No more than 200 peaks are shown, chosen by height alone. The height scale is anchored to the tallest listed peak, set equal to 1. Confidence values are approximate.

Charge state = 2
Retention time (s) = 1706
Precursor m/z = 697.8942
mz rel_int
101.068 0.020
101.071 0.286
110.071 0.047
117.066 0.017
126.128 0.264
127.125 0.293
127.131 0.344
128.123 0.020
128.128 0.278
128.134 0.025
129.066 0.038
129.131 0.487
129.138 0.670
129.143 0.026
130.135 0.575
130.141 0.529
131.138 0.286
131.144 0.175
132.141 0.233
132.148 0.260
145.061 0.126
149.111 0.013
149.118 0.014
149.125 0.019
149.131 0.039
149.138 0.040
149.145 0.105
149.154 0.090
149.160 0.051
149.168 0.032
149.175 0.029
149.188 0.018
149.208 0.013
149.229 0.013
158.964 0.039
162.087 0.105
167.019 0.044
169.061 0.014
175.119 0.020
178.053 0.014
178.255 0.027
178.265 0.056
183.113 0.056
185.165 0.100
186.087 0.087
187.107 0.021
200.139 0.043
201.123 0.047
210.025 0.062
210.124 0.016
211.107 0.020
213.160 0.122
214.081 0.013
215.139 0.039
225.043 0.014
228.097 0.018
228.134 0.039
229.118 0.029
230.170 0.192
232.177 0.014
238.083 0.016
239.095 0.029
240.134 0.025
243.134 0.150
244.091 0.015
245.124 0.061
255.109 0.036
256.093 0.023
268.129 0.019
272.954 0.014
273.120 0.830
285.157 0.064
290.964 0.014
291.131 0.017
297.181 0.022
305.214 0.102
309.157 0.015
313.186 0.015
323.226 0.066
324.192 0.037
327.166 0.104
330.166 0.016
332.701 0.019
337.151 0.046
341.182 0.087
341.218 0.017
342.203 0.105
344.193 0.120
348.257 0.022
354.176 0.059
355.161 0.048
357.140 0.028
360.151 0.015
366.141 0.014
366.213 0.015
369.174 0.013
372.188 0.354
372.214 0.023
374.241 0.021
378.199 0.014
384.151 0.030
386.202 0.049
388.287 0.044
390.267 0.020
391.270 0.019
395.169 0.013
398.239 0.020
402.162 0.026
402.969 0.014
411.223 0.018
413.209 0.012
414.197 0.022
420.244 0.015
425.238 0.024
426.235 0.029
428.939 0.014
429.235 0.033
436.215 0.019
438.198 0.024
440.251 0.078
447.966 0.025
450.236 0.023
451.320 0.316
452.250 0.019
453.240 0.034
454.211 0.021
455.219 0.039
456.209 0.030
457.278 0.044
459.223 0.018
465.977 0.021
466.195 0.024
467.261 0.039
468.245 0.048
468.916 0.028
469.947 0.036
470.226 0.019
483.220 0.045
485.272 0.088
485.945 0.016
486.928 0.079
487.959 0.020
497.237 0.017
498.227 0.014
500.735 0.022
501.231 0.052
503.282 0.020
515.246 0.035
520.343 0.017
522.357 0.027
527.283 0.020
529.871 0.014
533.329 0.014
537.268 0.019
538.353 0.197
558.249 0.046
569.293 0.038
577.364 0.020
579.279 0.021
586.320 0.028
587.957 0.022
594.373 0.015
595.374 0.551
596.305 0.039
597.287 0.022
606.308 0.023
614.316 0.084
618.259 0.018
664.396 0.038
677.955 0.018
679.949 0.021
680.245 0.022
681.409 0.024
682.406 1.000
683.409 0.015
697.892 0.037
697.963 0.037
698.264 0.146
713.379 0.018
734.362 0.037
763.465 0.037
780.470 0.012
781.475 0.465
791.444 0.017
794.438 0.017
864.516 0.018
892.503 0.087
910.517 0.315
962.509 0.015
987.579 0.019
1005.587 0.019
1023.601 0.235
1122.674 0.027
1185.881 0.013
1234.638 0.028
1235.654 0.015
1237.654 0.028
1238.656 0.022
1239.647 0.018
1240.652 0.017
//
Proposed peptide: SGQVLEVSGSK(tmtpro) (99%)
Elemental formula: C53[13C]7H104N14[15N]2O21
Theoretical neutral mass: 1393.7737 Da
From protein: V-type proton ATPase subunit B, brain isoform (Atp6v1b2, P62814)
Location: 83-93
Organism: Mus musculus
Observed mass: 1393.774 Da
Marked peaks:
101.07	immonium Q
117.07	a2
126.13	reporter ion
127.13	reporter ion
127.13	reporter ion
128.12	reporter ion
128.13	reporter ion
128.13	reporter ion
129.13	reporter ion
129.14	reporter ion
129.14	reporter ion
130.14	reporter ion
130.14	reporter ion
131.14	reporter ion
131.14	reporter ion
132.14	reporter ion
132.15	reporter ion
145.06	b2
185.17	int. VL-CO
186.09	int. GQ
187.11	int. VS
200.14	int. QV-CO
201.12	int. EV-CO
211.11	int. EV-H2O
213.16	int. VL
215.14	int. LE-CO
228.13	int. QV
229.12	int. EV
243.13	int. LE
245.12	a3
255.11	b3-H2O
256.09	b3-NH3
273.12	b3
285.16	int. GQV
305.21	tag ion
324.19	int. VLE-H2O
341.22	int. QVL
342.20	int. VLE
344.19	a4
354.18	b4-H2O
355.16	b4-NH3
372.19	b4
398.24	int. GQVL
429.24	int. LEVS
451.32	y1
457.28	a5
467.26	b5-H2O
468.25	b5-NH3
485.27	b5
520.34	y2-H2O
538.35	y2
577.36	y3-H2O
586.32	a6
595.37	y3
596.31	b6-H2O
597.29	b6-NH3
614.32	b6
664.40	y4-H2O
682.41	y4
683.41	y4 isotope
697.89	parent++
713.38	b7
763.47	y5-H2O
781.48	y5
892.50	y6-H2O
910.52	y6
1005.59	y7-H2O
1023.60	y7
1122.67	y8

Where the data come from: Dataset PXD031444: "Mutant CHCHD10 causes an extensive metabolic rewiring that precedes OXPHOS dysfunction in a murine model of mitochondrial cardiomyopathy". Derived from Mus musculus. Heart tissue was minced, homogenized and lysed in 9 M urea, 50 mM Tris pH 8 with phosphatase and protease inhibitors. LC-MS/MS was run on an Orbitrap Fusion Lumos. Experimental condition: material: heart. Proteins were subjected to digestion with trypsin. Fragment spectra were generated by HCD and measured on Orbitrap Fusion Lumos.